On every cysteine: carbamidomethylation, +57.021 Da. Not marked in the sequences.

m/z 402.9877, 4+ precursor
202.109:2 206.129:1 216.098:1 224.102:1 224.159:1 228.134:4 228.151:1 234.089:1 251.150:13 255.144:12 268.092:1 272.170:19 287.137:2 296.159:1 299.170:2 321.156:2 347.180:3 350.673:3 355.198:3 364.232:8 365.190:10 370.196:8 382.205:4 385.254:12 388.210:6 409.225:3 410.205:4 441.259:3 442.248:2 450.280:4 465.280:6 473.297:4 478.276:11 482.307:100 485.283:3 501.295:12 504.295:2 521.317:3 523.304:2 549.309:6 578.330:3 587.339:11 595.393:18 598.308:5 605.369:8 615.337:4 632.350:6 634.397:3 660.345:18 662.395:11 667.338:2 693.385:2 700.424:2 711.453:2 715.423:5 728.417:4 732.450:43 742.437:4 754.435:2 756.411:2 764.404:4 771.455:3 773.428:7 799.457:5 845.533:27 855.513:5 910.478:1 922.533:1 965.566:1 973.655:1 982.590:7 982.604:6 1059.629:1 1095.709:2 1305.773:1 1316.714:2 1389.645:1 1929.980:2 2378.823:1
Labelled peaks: 216.098 (b2) | 228.134 (int LN) | 251.150 (int IH) | 255.144 (y2-NH3) | 272.170 (y2) | 287.137 (b3) | 299.170 (int ALN) | 364.232 (int IHL) | 365.190 (int NIH) | 382.205 (b4-H2O) | 385.254 (y3) | 388.210 (int HLH) | 465.280 (y12+++) | 478.276 (int LNIH) | 482.307 (y4) | 501.295 (int IHLH) | 595.393 (y5) | 605.369 (y10++) | 715.423 (y6-NH3) | 732.450 (y6) | 764.404 (b7) | 845.533 (y7) | 965.566 (y8-NH3) | 982.590 (y8) | 1305.773 (y11-NH3)
Best match: SQALNIHLHLPLPR (prob. 0.99)
PTMs: none
Chemical formula: C73H121N23O18
Cleavages seen: 10 of 13
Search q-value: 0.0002
Protein's organism: Mus musculus
Order taken from the database: S1-Q2, N5-I6, P13-R14

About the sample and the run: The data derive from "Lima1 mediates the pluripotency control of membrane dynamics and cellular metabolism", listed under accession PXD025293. Taxonomy: Mus musculus. Sample conditions: treatment: proximity-dependent biotinylation of Lima1 interactors; extract: anti-biotin antibody enrichment of biotinylated peptides. Digestion: trypsin. Instrument = timsTOF Pro. Peaks come from MaxQuant's processed lists, in which most multiply charged fragments are given as 1+.